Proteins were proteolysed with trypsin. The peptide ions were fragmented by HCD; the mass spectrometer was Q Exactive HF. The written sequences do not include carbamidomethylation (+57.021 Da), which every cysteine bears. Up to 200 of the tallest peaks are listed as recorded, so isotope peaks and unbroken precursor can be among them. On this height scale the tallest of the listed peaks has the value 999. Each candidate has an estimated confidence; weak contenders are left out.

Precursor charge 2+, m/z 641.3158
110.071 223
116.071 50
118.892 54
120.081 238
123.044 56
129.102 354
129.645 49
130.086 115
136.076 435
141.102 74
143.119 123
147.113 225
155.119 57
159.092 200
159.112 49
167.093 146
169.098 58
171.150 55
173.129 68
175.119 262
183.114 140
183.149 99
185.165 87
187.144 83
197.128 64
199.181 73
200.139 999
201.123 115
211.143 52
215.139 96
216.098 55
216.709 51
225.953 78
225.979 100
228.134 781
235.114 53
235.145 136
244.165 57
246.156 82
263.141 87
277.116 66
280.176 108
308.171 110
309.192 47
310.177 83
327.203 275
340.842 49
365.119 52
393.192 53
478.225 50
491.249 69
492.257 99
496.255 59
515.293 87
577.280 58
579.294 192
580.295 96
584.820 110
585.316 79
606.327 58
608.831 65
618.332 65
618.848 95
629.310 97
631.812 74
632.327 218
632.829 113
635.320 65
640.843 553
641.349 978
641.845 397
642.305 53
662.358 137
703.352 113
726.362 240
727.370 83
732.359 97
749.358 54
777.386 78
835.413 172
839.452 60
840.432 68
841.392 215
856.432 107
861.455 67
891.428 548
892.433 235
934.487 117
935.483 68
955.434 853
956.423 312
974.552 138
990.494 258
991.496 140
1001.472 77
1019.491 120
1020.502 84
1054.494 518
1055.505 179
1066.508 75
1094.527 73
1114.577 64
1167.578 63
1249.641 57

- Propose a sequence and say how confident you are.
  1) NLVNDFSVM(+15.99)AR - very high, 99%

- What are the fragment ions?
  175.119 -> y1, 246.156 -> y2, 393.192 -> y3, 492.257 -> y4, 579.294 -> y5, 726.362 -> y6, 841.392 -> y7, 955.434 -> y8, 478.225 -> y8 2+, 1054.494 -> y9, 1167.578 -> y10, 228.134 -> b2, 327.203 -> b3, 703.352 -> b6, 515.293 -> y5-CH4SO, 662.358 -> y6-CH4SO, 777.386 -> y7-CH4SO, 891.428 -> y8-CH4SO, 309.192 -> b3-H2O, 310.177 -> b3-NH3, 200.139 -> a2, 120.081 -> imm(F), 580.295 -> y5 isotope, 727.370 -> y6 isotope, 892.433 -> y8-CH4SO isotope, 1055.505 -> y9 isotope